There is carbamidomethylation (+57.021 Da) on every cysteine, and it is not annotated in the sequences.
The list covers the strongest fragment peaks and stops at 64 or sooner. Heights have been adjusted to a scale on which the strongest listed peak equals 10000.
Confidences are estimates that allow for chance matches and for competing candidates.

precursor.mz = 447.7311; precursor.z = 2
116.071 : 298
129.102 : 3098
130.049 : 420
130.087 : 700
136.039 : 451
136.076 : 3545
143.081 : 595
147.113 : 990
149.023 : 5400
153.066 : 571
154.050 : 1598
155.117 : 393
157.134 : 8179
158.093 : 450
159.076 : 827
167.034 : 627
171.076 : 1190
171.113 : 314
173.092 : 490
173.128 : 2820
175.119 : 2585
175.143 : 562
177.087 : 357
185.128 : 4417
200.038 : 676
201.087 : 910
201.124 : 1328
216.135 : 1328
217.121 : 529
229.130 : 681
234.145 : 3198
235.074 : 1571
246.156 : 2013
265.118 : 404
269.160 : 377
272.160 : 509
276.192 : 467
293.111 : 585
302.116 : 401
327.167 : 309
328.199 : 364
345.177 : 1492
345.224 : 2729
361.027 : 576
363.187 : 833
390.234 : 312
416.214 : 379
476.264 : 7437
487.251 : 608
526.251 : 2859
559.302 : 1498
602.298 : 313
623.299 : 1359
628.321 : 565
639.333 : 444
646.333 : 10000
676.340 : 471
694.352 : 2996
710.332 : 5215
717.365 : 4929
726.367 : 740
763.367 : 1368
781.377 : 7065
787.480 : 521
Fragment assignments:
- 157.134: a2
- 158.093: y1-NH3
- 175.119: y1
- 185.128: b2
- 229.130: y2-NH3
- 246.156: y2
- 272.160: b3
- 328.199: y3-NH3
- 345.224: y3
- 476.264: y4
- 559.302: y5-CH4SO
- 623.299: y5
- 646.333: y6-CH4SO
- 710.332: y6
Matches: {"LASM[+15.9949]MVAR": "98%"}
Modifications: oxidation on M4 | Formula: C36H67N11O11S2 | Calculated mass: 893.4463 Da | Precursor error: +1.5 ppm | Bond coverage: 6 of 7 | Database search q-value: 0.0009 | Source protein: Small ribosomal subunit protein uS7 (rpsG, Q31PV3) | Residues: 22-29 | Precursor neutral mass: 893.448 Da

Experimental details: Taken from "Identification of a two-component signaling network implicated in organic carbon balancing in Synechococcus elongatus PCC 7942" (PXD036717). The sample was prepared from Synechococcus elongatus PCC 7942 = FACHB-805. Sample details: strain: PCC 7942; material: cells; genotype: sucrose export strain (CscB-SPS); extract: streptavidin-enriched biotinylated proteins; comparison: ManS-APEX2 bait versus parent strain without fusion. Peptides were generated by digestion with trypsin. Measurements were performed with Q Exactive as the instrument. Fragments with a clear isotope pattern were recalculated as singly charged ions.